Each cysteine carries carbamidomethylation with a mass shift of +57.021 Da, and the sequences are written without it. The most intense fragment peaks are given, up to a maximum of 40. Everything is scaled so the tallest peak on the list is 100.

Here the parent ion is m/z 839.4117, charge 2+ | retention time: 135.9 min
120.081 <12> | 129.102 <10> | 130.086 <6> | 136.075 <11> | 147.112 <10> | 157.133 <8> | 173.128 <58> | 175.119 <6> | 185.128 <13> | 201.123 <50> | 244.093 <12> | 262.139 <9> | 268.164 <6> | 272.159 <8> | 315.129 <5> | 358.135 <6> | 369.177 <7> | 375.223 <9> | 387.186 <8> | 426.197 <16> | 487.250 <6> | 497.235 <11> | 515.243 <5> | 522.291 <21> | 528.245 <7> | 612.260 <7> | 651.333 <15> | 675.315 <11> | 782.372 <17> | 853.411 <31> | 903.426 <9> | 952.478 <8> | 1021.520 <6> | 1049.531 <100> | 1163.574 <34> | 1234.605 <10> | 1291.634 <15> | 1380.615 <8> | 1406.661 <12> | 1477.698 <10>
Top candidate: SLADGANPVAMEFLDK
Reliability: 99%
Molecular formula: C73H116N18O25S
Calculated monoisotopic mass: 1676.8080 Da
Precursor mass error: +0.5 ppm
Bonds covered: 14 of 15
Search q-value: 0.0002
Precursor neutral mass: 1676.809 Da
Ions assigned:
| m/z | ion |
|---|---|
| 120.081 | imm F |
| 129.102 | y(1)-H2O |
| 130.086 | y(1)-NH3 |
| 147.112 | y(1) |
| 157.133 | internal-LA-CO |
| 173.128 | a(2) |
| 185.128 | internal-LA |
| 201.123 | b(2) |
| 244.093 | internal-ADG |
| 262.139 | y(2) |
| 268.164 | internal-PVA |
| 272.159 | b(3) |
| 315.129 | internal-ADGA |
| 358.135 | internal-DGAN |
| 369.177 | b(4)-H2O |
| 375.223 | y(3) |
| 387.186 | b(4) |
| 426.197 | b(5)-H2O |
| 487.250 | a(6) |
| 497.235 | b(6)-H2O |
| 515.243 | b(6) |
| 522.291 | y(4) |
| 528.245 | internal-PVAME |
| 612.260 | b(7)-NH3 |
| 651.333 | y(5) |
| 675.315 | internal-PVAMEF |
| 782.372 | y(6) |
| 853.411 | y(7) |
| 952.478 | y(8) |
| 1049.531 | y(9) |
| 1163.574 | y(10) |
| 1234.605 | y(11) |
| 1291.634 | y(12) |
| 1406.661 | y(13) |
| 1477.698 | y(14) |

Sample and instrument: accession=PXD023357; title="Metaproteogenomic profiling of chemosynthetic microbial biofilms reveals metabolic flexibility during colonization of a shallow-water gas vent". Conditions of this sample: organism: microbial mat metagenome (Epsilon- and Gammaproteobacteria); material: filamentous microbial biofilm; setting: shallow-water marine gas vent, about 3 m depth; extract: total protein, Laemmli buffer and urea, in-gel trypsin digest; method: label-free nanoLC-MS/MS, C18, Q Exactive HF, data-dependent acquisition. Digestion of the proteins employed trypsin.